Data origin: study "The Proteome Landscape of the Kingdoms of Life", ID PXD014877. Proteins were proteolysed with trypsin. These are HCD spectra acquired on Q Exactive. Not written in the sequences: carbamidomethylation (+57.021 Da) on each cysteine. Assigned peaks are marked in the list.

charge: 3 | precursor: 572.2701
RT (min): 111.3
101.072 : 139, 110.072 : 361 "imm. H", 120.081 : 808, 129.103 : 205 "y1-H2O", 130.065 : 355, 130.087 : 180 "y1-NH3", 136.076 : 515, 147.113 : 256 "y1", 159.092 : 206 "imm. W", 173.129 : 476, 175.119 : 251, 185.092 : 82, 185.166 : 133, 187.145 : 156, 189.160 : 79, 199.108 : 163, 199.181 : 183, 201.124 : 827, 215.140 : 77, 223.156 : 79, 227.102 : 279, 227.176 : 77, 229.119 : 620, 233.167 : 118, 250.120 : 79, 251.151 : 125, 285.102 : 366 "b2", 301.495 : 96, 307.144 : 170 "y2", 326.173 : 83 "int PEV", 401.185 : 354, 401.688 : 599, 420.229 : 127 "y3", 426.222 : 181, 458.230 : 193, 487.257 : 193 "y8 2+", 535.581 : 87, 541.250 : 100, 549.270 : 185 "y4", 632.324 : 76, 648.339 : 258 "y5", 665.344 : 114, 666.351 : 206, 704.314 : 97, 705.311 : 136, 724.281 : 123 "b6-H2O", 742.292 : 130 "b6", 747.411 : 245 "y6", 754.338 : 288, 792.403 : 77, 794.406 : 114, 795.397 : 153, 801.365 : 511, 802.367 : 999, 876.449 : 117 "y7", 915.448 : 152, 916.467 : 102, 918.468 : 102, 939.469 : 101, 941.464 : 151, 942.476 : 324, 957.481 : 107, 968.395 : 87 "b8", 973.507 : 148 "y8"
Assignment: HM[Oxidation]PSWSPEVVELCK
Match confidence: very strong, 99%
Calculated monoisotopic mass: 1713.7855 Da | Error: +1.8 ppm | Backbone bonds with an ion: 9 of 13 | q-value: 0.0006 | Protein match: Adenosine deaminase (ADA, Q5ZKP6) | Protein positions: 158-171 | Species: Gallus gallus | Stretches of unproven order: H1-M2, P3-S6